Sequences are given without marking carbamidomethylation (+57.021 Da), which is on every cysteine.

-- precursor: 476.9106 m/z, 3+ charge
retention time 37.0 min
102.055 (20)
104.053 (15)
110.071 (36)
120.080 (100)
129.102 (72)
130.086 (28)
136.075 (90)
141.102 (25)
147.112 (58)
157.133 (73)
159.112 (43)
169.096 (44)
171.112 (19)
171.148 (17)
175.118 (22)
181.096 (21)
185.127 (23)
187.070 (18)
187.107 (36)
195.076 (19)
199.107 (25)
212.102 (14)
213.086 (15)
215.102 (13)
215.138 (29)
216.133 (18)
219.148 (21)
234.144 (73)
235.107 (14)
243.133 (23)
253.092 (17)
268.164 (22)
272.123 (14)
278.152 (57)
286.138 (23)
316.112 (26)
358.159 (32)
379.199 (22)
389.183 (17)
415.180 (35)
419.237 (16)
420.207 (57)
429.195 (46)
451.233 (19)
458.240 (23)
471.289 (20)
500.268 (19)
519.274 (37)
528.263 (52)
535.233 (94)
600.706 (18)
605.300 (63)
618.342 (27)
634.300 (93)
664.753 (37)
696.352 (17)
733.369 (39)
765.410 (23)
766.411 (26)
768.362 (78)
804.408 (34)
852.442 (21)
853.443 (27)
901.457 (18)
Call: IEDAVPAVVDGESK
Probability: 0.99
Competing matches: none close
Calculated monoisotopic mass: 1427.7144 Da; Mass error: -3.1 ppm; Matched intensity: 44%; Bond coverage: 11 of 13; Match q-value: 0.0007; Protein: Failed axon connections homolog (LOC116292858, A0A6P8HM51); Residues: 42-55; Precursor neutral mass: 1427.710 Da; Stretches of unproven order: I1-E2, G11-E12
Assignments: 535.233 (y5), 634.300 (y6), 234.144 (y2), 129.102 (y1-H2O), 147.112 (y1), 420.207 (y4), 528.263 (b5), 429.195 (b4), 733.369 (y7), 415.180 (internal-EDAV), 804.408 (y8), 358.159 (b3), 215.138 (a2), 130.086 (y1-NH3), 316.112 (internal-EDA), 286.138 (internal-DAV), 243.133 (b2), 268.164 (internal-AVP), 102.055 (Imm-E), 500.268 (a5), 451.233 (y9 2+), 216.133 (y2-H2O), 901.457 (y9), 696.352 (b7), 272.123 (internal-VDG)

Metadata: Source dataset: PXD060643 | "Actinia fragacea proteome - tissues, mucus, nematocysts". The sample analysed here came from Actinia fragacea. Experimental condition: extract: SDT buffer protein extract, trypsin digest. Digestion: trypsin. Data were collected with HCD fragmentation on Q Exactive HF.